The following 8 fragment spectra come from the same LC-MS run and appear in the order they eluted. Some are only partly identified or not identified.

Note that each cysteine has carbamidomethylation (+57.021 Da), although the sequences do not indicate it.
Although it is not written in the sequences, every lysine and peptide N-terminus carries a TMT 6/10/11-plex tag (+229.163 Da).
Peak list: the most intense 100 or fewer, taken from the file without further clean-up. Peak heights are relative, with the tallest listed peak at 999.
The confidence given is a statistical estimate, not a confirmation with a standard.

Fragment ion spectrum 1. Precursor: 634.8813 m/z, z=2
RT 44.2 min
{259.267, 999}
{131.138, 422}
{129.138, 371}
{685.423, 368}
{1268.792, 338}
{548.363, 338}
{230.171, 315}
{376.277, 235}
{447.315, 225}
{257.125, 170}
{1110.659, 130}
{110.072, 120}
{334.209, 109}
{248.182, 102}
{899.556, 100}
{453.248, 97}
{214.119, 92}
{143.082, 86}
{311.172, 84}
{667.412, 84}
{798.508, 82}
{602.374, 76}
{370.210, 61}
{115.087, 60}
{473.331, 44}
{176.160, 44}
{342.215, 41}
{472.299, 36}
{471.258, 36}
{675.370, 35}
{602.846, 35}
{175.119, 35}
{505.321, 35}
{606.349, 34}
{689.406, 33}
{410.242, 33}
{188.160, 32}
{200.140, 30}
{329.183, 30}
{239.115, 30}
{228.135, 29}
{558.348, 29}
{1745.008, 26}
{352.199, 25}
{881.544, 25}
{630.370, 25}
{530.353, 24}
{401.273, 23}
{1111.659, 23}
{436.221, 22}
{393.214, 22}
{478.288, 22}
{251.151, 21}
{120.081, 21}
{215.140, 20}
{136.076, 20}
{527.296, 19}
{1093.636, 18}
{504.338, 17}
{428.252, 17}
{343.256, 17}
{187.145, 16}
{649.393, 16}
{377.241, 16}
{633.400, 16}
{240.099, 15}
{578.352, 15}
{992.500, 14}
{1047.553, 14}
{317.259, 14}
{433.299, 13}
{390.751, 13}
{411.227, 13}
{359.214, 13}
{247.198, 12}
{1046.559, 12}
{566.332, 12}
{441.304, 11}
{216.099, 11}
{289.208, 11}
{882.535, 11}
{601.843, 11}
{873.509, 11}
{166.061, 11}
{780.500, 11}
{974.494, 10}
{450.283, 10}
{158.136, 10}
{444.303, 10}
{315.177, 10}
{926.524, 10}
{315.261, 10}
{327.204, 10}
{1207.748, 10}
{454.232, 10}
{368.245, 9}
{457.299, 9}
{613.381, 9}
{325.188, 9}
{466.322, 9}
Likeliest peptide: none found
Observed mass: 1267.748 Da

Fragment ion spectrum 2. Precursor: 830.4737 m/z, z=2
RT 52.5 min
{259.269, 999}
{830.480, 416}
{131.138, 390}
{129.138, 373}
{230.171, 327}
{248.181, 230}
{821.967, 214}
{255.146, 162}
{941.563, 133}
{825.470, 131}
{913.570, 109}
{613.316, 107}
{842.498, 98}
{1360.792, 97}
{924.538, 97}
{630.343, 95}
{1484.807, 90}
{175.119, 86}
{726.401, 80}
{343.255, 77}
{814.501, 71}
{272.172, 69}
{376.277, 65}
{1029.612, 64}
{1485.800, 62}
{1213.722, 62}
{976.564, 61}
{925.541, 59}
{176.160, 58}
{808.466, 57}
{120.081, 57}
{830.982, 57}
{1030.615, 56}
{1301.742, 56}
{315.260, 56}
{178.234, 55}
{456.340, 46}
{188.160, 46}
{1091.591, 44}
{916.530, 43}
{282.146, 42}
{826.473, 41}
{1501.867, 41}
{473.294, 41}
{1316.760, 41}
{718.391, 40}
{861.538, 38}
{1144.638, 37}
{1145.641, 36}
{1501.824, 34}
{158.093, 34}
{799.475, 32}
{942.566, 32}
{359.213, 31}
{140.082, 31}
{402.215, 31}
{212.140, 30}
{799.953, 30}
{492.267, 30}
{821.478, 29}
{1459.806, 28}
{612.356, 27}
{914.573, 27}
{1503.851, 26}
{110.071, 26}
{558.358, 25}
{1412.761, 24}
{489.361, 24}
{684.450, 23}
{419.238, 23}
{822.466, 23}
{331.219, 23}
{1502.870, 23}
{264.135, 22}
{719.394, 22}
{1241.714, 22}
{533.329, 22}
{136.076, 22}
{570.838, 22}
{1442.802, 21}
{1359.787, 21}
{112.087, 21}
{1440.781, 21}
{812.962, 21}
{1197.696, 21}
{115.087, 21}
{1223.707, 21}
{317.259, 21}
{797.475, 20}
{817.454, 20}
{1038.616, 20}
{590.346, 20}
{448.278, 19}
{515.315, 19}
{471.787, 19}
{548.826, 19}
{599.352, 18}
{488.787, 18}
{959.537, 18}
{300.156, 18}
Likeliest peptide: ERDIVVPTTFPR selected as M+1
Assignment confidence: confident
Monoisotopic mass: 1657.9354 Da; Share of listed intensity explained: 44%; Observed mass: 1658.933 Da (M+1 peak); Order not fixed by the main ion series: none
Fragment assignments: 112.087 -> imm R-NH3 | 120.081 -> imm F | 129.138 -> reporter | 131.138 -> reporter | 158.093 -> y1-NH3+ | 175.119 -> y1+ | 230.171 -> tag ion | 255.146 -> y2-NH3+ | 272.172 -> y2+ | 282.146 -> int. PTT-H2O | 300.156 -> int. PTT | 331.219 -> a1+ | 359.213 -> b1+ | 402.215 -> y3-NH3+ | 419.238 -> y3+ | 515.315 -> b2+ | 613.316 -> b3-NH3+ | 630.343 -> b3+ | 718.391 -> y6+ | 719.394 -> y6+ 13C | 726.401 -> b4-NH3+ | 814.501 -> a5+ | 817.454 -> y7+ | 825.470 -> b5-NH3+ | 826.473 -> b5-NH3+ 13C | 842.498 -> b5+ | 913.570 -> a6+ | 914.573 -> a6+ 13C | 916.530 -> y8+ | 924.538 -> b6-NH3+ | 925.541 -> b6-NH3+ 13C | 941.563 -> b6+ | 942.566 -> b6+ 13C | 1029.612 -> y9+ | 1030.615 -> y9+ 13C | 1038.616 -> b7+ | 1144.638 -> y10+ | 1145.641 -> y10+ 13C

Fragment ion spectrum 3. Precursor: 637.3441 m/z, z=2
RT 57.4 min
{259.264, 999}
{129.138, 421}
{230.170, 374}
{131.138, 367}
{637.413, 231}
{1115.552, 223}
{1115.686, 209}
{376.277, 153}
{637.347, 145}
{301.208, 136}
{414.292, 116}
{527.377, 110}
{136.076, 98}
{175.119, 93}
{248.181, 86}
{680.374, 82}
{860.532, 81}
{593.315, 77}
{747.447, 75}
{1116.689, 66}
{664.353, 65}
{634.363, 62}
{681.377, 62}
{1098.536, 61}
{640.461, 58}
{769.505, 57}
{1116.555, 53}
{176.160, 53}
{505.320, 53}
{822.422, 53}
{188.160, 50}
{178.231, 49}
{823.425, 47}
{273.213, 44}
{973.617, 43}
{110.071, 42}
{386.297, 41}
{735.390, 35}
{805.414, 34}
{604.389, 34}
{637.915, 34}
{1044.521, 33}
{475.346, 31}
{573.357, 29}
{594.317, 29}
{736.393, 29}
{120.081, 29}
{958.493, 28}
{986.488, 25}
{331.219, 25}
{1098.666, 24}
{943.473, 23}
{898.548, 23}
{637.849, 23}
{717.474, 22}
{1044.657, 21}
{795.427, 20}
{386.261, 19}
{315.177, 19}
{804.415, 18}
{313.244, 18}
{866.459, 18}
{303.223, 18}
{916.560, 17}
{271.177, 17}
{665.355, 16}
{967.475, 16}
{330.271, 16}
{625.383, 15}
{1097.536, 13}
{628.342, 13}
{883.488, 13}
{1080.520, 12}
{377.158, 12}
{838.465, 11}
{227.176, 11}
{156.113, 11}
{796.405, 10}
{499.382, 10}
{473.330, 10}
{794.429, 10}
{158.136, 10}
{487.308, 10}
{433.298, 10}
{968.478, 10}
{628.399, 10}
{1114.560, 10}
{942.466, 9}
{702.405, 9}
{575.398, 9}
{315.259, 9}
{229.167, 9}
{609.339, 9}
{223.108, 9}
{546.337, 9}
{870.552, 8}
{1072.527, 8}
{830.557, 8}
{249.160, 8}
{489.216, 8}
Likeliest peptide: TFDAASYLR selected as M+1
Assignment confidence: leaning
Observed mass: 1272.674 Da (M+1 peak)
Fragment assignments: 120.081 -> imm F | 129.138 -> reporter | 131.138 -> reporter | 136.076 -> imm Y | 175.119 -> y1+ | 230.170 -> tag ion | 271.177 -> y2-NH3+ | 303.223 -> a1+ | 331.219 -> b1+ | 593.315 -> b3+ | 594.317 -> b3+ 13C | 609.339 -> y5+ | 664.353 -> b4+ | 665.355 -> b4+ 13C | 680.374 -> y6+ | 681.377 -> y6+ 13C | 735.390 -> b5+ | 736.393 -> b5+ 13C | 794.429 -> a6+ | 795.427 -> a6+ 13C | 804.415 -> b6-H2O+ | 805.414 -> b6-H2O+ 13C | 822.422 -> b6+ | 823.425 -> b6+ 13C | 942.466 -> y8+ | 943.473 -> y8+ 13C | 967.475 -> b7-H2O+ | 968.478 -> b7-H2O+ 13C

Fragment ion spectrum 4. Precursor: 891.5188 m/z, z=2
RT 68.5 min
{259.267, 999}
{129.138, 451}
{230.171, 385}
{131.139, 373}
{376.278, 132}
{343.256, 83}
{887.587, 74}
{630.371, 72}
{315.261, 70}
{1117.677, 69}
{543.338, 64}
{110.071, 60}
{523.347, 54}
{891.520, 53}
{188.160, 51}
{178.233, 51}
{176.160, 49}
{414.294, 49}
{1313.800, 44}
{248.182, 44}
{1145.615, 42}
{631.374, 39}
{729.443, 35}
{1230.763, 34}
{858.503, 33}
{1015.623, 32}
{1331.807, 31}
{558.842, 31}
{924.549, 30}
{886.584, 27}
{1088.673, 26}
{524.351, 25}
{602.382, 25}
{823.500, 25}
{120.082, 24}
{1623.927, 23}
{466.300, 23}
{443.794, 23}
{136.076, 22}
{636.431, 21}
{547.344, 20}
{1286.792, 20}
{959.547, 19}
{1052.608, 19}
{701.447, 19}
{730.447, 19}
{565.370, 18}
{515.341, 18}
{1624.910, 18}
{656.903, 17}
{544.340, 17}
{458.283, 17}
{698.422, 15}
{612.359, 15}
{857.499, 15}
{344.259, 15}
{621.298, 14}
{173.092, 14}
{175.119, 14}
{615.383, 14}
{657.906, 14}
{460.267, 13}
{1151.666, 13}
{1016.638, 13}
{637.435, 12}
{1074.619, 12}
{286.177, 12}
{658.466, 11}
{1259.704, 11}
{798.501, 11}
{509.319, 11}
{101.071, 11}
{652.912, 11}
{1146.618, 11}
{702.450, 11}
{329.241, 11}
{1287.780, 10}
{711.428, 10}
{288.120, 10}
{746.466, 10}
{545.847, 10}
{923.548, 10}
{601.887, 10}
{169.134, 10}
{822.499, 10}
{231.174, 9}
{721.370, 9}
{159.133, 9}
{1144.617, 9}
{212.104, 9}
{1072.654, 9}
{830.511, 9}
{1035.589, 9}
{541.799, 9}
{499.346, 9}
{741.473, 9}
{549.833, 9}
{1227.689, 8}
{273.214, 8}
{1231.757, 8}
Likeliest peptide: LAESVQTGEIFK selected as M+2
Assignment confidence: confident
Monoisotopic mass: 1779.0184 Da; Share of listed intensity explained: 49%; Observed mass: 1781.023 Da (M+2 peak); Order not fixed by the main ion series: G8-E9
Fragment assignments: 101.071 -> imm Q | 120.082 -> imm F | 129.138 -> reporter | 131.139 -> reporter | 230.171 -> tag ion | 231.174 -> tag ion 13C | 315.261 -> a1+ | 343.256 -> b1+ | 344.259 -> b1+ 13C | 376.278 -> y1+ | 414.294 -> b2+ | 515.341 -> a3+ | 523.347 -> y2+ | 524.351 -> y2+ 13C | 543.338 -> b3+ | 544.340 -> b3+ 13C | 612.359 -> b4-H2O+ | 630.371 -> b4+ | 631.374 -> b4+ 13C | 636.431 -> y3+ | 637.435 -> y3+ 13C | 701.447 -> a5+ | 702.450 -> a5+ 13C | 711.428 -> b5-H2O+ | 729.443 -> b5+ | 730.447 -> b5+ 13C | 822.499 -> y5+ | 823.500 -> y5+ 13C | 857.499 -> b6+ | 858.503 -> b6+ 13C | 923.548 -> y6+ | 924.549 -> y6+ 13C | 1144.617 -> b9+ | 1145.615 -> b9+ 13C | 1146.618 -> b9+ 13C2

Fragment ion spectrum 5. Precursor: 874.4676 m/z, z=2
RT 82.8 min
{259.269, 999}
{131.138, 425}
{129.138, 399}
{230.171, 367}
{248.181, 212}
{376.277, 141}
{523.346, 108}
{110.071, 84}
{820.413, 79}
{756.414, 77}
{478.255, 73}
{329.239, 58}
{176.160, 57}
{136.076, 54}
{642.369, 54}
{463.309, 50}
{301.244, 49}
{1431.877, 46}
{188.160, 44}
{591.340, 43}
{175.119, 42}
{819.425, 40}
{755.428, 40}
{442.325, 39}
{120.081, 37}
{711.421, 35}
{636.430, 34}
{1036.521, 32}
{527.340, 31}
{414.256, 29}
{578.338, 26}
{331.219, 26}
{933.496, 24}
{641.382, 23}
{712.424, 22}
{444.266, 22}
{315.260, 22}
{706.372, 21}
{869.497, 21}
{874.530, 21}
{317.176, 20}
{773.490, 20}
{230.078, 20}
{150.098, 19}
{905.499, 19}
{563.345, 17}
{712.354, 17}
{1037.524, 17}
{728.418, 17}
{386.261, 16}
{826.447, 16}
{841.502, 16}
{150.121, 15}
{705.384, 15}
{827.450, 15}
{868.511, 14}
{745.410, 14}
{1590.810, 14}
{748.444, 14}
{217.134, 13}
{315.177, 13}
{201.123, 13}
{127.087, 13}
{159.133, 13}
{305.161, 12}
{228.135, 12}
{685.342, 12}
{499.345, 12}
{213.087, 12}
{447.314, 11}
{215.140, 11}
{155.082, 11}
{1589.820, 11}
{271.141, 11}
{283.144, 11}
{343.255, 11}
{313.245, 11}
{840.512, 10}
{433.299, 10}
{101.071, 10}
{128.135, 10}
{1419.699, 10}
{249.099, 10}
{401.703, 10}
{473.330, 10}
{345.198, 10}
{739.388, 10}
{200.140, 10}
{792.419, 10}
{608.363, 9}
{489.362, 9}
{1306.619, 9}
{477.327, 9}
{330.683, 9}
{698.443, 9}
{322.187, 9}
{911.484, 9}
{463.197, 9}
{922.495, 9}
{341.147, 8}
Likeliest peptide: VLYGSGDDLIYFR selected as M+1
Assignment confidence: tentative
Observed mass: 1746.921 Da (M+1 peak)
Fragment assignments: 120.081 -> imm F | 128.135 -> reporter | 129.138 -> reporter | 131.138 -> reporter | 136.076 -> imm Y | 175.119 -> y1+ | 230.171 -> tag ion | 301.244 -> a1+ | 305.161 -> y2-NH3+ | 322.187 -> y2+ | 329.239 -> b1+ | 442.325 -> b2+ | 711.421 -> y5+ | 712.424 -> y5+ 13C | 826.447 -> y6+ | 827.450 -> y6+ 13C | 1036.521 -> b8+ | 1037.524 -> b8+ 13C

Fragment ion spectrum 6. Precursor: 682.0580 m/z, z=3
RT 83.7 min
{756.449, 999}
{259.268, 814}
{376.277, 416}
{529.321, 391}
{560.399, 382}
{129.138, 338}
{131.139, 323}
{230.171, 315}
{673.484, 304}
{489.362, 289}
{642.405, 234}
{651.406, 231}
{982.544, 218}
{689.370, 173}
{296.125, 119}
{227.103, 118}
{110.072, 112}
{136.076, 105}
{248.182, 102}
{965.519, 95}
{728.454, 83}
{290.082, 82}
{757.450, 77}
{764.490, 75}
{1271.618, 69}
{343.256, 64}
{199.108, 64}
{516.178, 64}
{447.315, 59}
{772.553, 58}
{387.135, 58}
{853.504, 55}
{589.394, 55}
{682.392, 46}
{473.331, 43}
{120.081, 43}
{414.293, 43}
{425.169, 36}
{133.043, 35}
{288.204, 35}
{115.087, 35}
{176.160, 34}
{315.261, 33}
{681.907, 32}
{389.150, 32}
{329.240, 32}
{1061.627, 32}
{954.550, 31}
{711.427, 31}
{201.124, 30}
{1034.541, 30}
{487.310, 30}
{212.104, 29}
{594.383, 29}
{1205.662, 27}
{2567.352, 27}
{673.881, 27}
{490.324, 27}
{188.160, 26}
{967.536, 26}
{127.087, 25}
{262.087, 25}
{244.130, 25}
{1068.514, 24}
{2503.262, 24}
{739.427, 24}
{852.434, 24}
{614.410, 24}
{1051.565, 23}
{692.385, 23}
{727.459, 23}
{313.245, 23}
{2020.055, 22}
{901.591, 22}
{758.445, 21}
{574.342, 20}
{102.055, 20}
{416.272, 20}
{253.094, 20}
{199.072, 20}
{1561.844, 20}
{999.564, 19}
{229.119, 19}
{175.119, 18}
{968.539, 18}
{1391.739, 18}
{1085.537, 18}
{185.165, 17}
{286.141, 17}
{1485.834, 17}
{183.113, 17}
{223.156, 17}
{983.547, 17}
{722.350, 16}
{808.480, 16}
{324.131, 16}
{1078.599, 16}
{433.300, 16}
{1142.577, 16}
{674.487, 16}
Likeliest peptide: IADINPECEVIALK selected as M+1
Assignment confidence: confident
Monoisotopic mass: 2042.1488 Da; Share of listed intensity explained: 65%; Observed mass: 2043.152 Da (M+1 peak); Order not fixed by the main ion series: none
Fragment assignments: 102.055 -> imm E | 129.138 -> reporter | 131.139 -> reporter | 133.043 -> imm C(cam) | 199.108 -> int. PE-CO | 201.124 -> int. DI-CO | 212.104 -> int. NP | 227.103 -> int. PE | 229.119 -> int. DI | 230.171 -> tag ion | 262.087 -> int. EC-CO | 290.082 -> int. EC | 315.261 -> a1+ | 343.256 -> b1+ | 376.277 -> y1+ | 387.135 -> int. PEC | 389.150 -> int. CEV | 414.293 -> b2+ | 489.362 -> y2+ | 516.178 -> int. PECE | 529.321 -> b3+ | 560.399 -> y3+ | 614.410 -> a4+ | 642.405 -> b4+ | 673.484 -> y4+ | 674.487 -> y4+ 13C | 692.385 -> y10-H2O++ | 728.454 -> a5+ | 739.427 -> b5-NH3+ | 756.449 -> b5+ | 757.450 -> b5+ 13C | 772.553 -> y5+ | 853.504 -> b6+ | 901.591 -> y6+ | 954.550 -> a7+ | 965.519 -> b7-NH3+ | 982.544 -> b7+ | 983.547 -> b7+ 13C | 1061.627 -> y7+ | 1142.577 -> b8+ | 1271.618 -> b9+

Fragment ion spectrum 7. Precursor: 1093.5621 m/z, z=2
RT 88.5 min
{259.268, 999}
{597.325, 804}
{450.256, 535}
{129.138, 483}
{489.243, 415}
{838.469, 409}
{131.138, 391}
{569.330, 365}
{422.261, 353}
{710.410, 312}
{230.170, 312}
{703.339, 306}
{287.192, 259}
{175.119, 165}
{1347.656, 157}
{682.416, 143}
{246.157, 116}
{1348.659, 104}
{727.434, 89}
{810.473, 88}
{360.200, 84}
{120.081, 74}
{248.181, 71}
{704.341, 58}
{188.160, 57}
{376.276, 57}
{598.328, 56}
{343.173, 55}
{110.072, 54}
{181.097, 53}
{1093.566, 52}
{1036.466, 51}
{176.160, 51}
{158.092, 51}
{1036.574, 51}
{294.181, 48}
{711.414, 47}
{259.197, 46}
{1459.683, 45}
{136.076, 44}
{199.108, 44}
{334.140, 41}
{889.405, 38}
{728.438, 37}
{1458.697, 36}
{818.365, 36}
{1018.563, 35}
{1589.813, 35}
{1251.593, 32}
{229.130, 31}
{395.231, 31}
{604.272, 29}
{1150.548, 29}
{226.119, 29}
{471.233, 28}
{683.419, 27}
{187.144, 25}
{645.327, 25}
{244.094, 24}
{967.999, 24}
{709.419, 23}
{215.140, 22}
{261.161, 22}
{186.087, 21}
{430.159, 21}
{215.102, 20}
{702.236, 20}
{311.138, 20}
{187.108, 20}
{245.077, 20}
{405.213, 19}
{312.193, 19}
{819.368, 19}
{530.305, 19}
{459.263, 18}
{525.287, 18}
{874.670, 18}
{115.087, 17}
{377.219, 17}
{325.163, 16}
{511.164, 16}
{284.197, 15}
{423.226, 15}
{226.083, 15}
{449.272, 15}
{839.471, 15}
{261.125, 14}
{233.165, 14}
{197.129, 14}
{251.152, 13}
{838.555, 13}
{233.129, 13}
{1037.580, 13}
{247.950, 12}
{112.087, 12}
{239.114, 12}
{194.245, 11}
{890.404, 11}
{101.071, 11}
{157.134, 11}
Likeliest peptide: GYFIQPTIFADVDENAR selected as M+1
Assignment confidence: confident
Monoisotopic mass: 2184.1054 Da; Share of listed intensity explained: 78%; Observed mass: 2185.110 Da (M+1 peak); Order not fixed by the main ion series: P6-T7
Fragment assignments: 101.071 -> imm Q | 112.087 -> imm R-NH3 | 120.081 -> imm F | 129.138 -> reporter | 131.138 -> reporter | 136.076 -> imm Y | 158.092 -> y1-NH3+ | 175.119 -> y1+ | 181.097 -> int. PT-H2O | 186.087 -> int. NA | 187.108 -> int. DV-CO | 187.144 -> int. TI-CO | 197.129 -> int. TI-H2O | 199.108 -> int. PT | 215.102 -> int. DV | 215.140 -> int. TI | 226.083 -> int. EN-H2O | 226.119 -> int. QP | 229.130 -> y2-NH3+ | 230.170 -> tag ion | 233.165 -> int. FI-CO | 244.094 -> int. EN | 245.077 -> int. DE | 246.157 -> y2+ | 259.197 -> a1+ | 261.161 -> int. FI | 287.192 -> b1+ | 294.181 -> int. PTI-H2O | 311.138 -> int. YF | 312.193 -> int. PTI | 334.140 -> int. FAD | 343.173 -> y3-NH3+ | 360.200 -> y3+ | 422.261 -> a2+ | 430.159 -> int. DENA | 450.256 -> b2+ | 459.263 -> int. PTIF | 471.233 -> y4-H2O+ | 489.243 -> y4+ | 569.330 -> a3+ | 597.325 -> b3+ | 598.328 -> b3+ 13C | 604.272 -> y5+ | 645.327 -> int. PTIFAD | 682.416 -> a4+ | 683.419 -> a4+ 13C | 703.339 -> y6+ | 704.341 -> y6+ 13C | 710.410 -> b4+ | 711.414 -> b4+ 13C | 810.473 -> a5+ | 818.365 -> y7+ | 819.368 -> y7+ 13C | 838.469 -> b5+ | 839.471 -> b5+ 13C | 889.405 -> y8+ | 890.404 -> y8+ 13C | 1018.563 -> b7-H2O+ | 1036.466 -> y9+ | 1036.574 -> b7+ | 1037.580 -> b7+ 13C | 1347.656 -> y12+ | 1348.659 -> y12+ 13C | 1458.697 -> y13-NH3+

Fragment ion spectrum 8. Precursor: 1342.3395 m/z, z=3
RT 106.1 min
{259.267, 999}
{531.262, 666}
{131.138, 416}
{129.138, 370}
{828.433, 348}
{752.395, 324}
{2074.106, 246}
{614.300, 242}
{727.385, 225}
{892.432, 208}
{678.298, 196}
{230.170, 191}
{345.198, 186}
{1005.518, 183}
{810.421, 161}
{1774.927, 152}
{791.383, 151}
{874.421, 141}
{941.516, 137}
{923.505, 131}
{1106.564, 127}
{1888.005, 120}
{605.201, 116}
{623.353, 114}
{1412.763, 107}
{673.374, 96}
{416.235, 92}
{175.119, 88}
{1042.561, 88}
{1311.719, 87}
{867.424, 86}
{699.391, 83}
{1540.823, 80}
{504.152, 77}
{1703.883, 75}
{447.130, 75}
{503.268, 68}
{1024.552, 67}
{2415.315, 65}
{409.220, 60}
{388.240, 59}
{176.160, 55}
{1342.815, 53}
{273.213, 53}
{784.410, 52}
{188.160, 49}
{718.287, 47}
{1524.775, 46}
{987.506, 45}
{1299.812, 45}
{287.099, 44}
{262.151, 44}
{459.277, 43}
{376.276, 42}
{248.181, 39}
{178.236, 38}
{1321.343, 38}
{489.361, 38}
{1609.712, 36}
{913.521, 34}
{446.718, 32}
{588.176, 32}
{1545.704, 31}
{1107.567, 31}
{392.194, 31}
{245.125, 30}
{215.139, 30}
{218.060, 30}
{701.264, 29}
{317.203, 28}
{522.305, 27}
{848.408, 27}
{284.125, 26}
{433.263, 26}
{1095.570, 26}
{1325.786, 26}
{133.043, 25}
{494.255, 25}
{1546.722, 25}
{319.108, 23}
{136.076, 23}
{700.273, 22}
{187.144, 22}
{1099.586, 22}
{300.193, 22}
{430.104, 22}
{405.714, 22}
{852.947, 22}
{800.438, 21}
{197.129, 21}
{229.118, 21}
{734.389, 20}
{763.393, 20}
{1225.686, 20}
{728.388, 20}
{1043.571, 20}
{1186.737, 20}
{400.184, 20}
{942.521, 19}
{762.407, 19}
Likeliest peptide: DADM(ox)ITITGCGNDLIDSVLAYQTSKDETIFSR selected as M+1
Assignment confidence: confident
Monoisotopic mass: 4022.9859 Da; Share of listed intensity explained: 70%; Observed mass: 4023.997 Da (M+1 peak); Order not fixed by the main ion series: G9-D13, L14-D16, S17-V18, S24-K25
Fragment assignments: 129.138 -> reporter | 131.138 -> reporter | 133.043 -> imm C(cam) | 136.076 -> imm Y | 175.119 -> y1+ | 187.144 -> int. IT-CO | 197.129 -> int. IT-H2O | 215.139 -> int. IT | 218.060 -> int. GC | 229.118 -> int. DL | 230.170 -> tag ion | 245.125 -> y2-NH3+ | 262.151 -> y2+ | 287.099 -> int. GND | 300.193 -> int. SVL | 317.203 -> a1+ | 319.108 -> int. TGC | 345.198 -> b1+ | 388.240 -> a2+ | 392.194 -> y3-NH3+ | 400.184 -> int. GNDL | 409.220 -> y3+ | 416.235 -> b2+ | 447.130 -> int. CGND | 503.268 -> a3+ | 522.305 -> y4+ | 531.262 -> b3+ | 614.300 -> b4-CH4SO+ | 623.353 -> y5+ | 678.298 -> b4+ | 727.385 -> b5-CH4SO+ | 728.388 -> b5-CH4SO+ 13C | 734.389 -> y6-H2O+ | 752.395 -> y6+ | 762.407 -> y11-NH3++ | 763.393 -> a5+ | 791.383 -> b5+ | 828.433 -> b6-CH4SO+ | 867.424 -> y7+ | 874.421 -> b6-H2O+ | 892.432 -> b6+ | 941.516 -> b7-CH4SO+ | 942.521 -> b7-CH4SO+ 13C | 987.506 -> b7-H2O+ | 1005.518 -> b7+ | 1042.561 -> b8-CH4SO+ | 1043.571 -> b8-CH4SO+ 13C | 1099.586 -> b9-CH4SO+ | 1106.564 -> b8+ | 1107.567 -> b8+ 13C | 1311.719 -> y9+ | 1412.763 -> y10+ | 1540.823 -> y11+ | 1545.704 -> b13-CH4SO+ | 1609.712 -> b13+ | 1703.883 -> y12+ | 1774.927 -> y13+ | 1888.005 -> y14+ | 2074.106 -> y16+ | 2415.315 -> y19+

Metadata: Species of origin: Bacillus subtilis PY79. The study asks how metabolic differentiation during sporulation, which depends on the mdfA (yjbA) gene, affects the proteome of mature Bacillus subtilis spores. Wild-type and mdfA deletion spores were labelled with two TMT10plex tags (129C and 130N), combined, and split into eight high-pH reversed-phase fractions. Experimental condition: strain: PY79; material: mature spores; extract: high pH reversed-phase peptide fraction; fraction: 4. The proteins were cleaved with trypsin. The peptides were measured on Orbitrap Fusion.